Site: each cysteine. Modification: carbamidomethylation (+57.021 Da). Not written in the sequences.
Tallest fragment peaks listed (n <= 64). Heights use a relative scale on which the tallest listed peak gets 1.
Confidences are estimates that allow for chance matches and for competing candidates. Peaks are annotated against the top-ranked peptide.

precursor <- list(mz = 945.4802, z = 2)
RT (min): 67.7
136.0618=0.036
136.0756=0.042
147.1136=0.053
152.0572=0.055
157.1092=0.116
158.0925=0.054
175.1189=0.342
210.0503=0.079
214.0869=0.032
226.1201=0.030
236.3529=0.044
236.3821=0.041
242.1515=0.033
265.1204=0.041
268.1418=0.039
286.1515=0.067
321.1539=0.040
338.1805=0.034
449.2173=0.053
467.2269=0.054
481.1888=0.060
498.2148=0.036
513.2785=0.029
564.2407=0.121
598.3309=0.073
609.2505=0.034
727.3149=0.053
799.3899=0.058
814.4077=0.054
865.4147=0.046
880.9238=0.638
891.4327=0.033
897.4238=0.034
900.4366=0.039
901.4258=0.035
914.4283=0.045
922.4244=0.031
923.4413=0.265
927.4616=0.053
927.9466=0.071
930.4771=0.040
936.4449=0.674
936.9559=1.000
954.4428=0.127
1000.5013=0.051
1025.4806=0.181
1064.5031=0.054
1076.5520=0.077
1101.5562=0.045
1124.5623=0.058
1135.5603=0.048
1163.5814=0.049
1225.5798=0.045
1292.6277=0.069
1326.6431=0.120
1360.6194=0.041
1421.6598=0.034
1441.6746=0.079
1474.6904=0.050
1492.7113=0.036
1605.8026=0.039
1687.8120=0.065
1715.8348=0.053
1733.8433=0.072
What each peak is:
175.12,y1 +R
1076.55,y9
1292.63,y11 +SE
1421.66,y12 +E
1492.71,y13 +A
1605.80,y14 +L
1733.84,y15 +Q
598.33,b5
814.41,b7 +SE
901.43,b8 +S
1000.50,b9 +V
1101.56,b10 +T
1474.69,b13 +MQN
1715.83,b15 +LQ
157.11,y1-H2O
158.09,y1-NH3
286.15,y2-NH3
513.28,y4-NH3
268.14,b2-NH3
936.96,precursor-NH3(2+)
Sequences that fit:
* RQLAESESVTMQNLQR - secure, 99%
Modified residues: none | Elemental formula: C76H132N26O28S | Precursor error: +1.8 ppm | Share of listed intensity explained: 38% | Bonds covered: 11 of 15 | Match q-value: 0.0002 | Protein: Paramyosin (unc-15, P10567) | Residues: 808-823 | Order not shown by the fragments: S6-E7, M11-N13, L14-Q15
Probably co-isolated: EYRDTTVAGAVTQCYR/2 at m/z 945.45, with y2 338.18, b3 449.22, y3 498.21, b4 564.24, y5 727.31, y7 897.42, b8 936.44, y8 954.44, y9 1025.48, b10 1064.50, y12 1326.64, y13 1441.67

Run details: The study's record names Caenorhabditis elegans and Homo sapiens. Worm lysates were used for GFP-Trap or UV-crosslinked biotinylated-probe mRNA pull-down. Bound proteins were digested on-bead with the iST kit (trypsin) and measured label-free on a Q Exactive HF. Digestion protease: trypsin. Mass spectrometer Q Exactive HF, fragmentation HCD.